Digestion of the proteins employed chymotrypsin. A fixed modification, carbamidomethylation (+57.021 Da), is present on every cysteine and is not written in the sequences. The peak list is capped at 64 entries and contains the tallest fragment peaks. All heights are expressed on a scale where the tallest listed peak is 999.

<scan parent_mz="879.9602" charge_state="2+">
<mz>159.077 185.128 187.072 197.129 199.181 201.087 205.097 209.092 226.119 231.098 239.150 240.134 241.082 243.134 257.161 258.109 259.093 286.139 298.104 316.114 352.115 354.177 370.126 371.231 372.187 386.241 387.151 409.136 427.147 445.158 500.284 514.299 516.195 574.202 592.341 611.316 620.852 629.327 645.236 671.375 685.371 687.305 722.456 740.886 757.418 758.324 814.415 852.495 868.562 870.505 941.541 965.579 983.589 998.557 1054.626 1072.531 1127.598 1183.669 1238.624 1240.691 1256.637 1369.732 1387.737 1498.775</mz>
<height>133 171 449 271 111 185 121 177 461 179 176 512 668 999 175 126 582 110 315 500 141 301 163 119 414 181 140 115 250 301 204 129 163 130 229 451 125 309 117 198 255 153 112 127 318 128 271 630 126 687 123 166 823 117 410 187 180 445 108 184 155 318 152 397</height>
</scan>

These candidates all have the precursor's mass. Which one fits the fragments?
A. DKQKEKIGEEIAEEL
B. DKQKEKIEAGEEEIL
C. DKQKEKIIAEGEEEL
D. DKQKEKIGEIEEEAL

DKQKEKIIAEGEEEL, labeled C. Counting the matched b and y ions gives 10 for A, 9 for B, 16 for C and 7 for D.

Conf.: 99%
Peak labels: y12 = 1387.737; b3 = 372.187; b4 = 500.284; b5 = 629.327; b6 = 757.418; b7 = 870.505; b8 = 983.589; b9 = 1054.626; b10 = 1183.669; b10^2 = 592.341; b11 = 1240.691; b11^2 = 620.852; b12 = 1369.732; b12^2 = 685.371; b13 = 1498.775; b14^2 = 814.415; y2-H2O = 243.134; y7-H2O = 758.324; b2-H2O = 226.119; b3-H2O = 354.177; b5-H2O = 611.316; b7-H2O = 852.495; b8-H2O = 965.579; b13-H2O^2 = 740.886; int. EG-CO = 159.077; int. IA = 185.128; int. EG = 187.072; int. AE = 201.087; int. EE-CO = 231.098; int. EE-H2O = 241.082; int. KQ = 257.161; int. AEG = 258.109; int. EE = 259.093; int. EGE-H2O = 298.104; int. EGE = 316.114; int. EKI = 371.231; int. KEK = 386.241; int. AEGE = 387.151; int. EGEE = 445.158; int. KQKE = 514.299